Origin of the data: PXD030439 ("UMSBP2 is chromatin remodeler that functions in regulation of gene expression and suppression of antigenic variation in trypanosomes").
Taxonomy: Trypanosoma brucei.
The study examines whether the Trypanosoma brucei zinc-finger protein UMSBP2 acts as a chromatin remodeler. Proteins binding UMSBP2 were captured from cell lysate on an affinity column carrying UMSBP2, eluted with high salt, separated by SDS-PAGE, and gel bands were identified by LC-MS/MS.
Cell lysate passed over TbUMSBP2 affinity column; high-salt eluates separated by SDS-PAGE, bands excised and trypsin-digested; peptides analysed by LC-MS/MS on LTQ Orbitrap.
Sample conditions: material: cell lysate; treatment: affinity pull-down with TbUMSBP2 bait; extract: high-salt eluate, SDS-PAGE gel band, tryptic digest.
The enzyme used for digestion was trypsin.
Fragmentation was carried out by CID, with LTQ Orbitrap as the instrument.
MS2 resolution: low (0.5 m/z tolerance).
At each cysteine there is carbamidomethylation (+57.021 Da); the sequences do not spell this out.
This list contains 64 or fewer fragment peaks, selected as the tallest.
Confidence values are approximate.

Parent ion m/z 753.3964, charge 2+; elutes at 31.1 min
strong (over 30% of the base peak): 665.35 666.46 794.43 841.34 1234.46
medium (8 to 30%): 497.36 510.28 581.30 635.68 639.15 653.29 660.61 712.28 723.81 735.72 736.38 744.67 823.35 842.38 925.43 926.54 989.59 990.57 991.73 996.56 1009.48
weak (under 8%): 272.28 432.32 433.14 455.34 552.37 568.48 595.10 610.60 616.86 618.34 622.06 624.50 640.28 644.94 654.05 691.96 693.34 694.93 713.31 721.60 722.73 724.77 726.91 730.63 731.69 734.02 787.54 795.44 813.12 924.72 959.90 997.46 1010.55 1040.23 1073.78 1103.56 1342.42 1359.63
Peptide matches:
1) DAPLLAMEPAPQPR - very high
Precursor mass error: +4.9 ppm; Intensity explained: 61%; Bonds covered: 7 of 13; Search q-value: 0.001; Observed mass: 1504.778 Da
Assigned peaks:
272.28  y_2
497.36  y_4
510.28  b_5
581.30  b_6
660.61  y_12++
665.35  y_6
666.46  y_6 iso1
712.28  b_7
713.31  b_7 iso1
744.67  p-H2O++
794.43  y_7
795.44  y_7 iso1
823.35  b_8-H2O
841.34  b_8
842.38  b_8 iso1
925.43  y_8
926.54  y_8 iso1
996.56  y_9
997.46  y_9 iso1
1009.48  b_10
1010.55  b_10 iso1
1234.46  b_12